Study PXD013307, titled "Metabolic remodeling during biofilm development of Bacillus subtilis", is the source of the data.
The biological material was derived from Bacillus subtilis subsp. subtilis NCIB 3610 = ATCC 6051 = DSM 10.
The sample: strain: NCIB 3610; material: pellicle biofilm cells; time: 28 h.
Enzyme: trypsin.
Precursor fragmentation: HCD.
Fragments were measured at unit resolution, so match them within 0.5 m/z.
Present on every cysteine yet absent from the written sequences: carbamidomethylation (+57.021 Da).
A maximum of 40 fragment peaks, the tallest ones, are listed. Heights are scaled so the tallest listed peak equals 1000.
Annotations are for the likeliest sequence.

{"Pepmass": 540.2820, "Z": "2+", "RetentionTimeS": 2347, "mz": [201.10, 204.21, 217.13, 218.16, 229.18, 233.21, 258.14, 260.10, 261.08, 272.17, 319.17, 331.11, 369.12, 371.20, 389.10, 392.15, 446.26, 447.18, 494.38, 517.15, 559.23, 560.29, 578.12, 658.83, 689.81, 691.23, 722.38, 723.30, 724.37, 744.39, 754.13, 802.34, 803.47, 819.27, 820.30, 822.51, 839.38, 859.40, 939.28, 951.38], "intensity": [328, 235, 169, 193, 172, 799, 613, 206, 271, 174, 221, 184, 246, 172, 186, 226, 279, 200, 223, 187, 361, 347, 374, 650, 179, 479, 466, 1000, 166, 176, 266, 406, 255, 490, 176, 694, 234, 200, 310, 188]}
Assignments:
y3 +DGK: 319.17
y5 +CV: 578.12
y6 +L: 691.23
y7 +Q: 819.27
b2 +FL: 261.08
b3 +Q: 389.10
b3-18: 371.20
b6-17: 744.39
b7-17: 859.40
a2: 233.21
y7 iso1: 820.30
Top hit: FLQLCVDGK
Confidence in the match: very strong, 99%
Not ruled out: none in contention
Modified residues: only the fixed ones
Molecular formula: C48H78N12O14S
Monoisotopic mass: 1078.5481 Da
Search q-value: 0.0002
From protein: Anthranilate phosphoribosyltransferase (trpD, P03947)
Organism: Bacillus subtilis
Observed mass: 1078.549 Da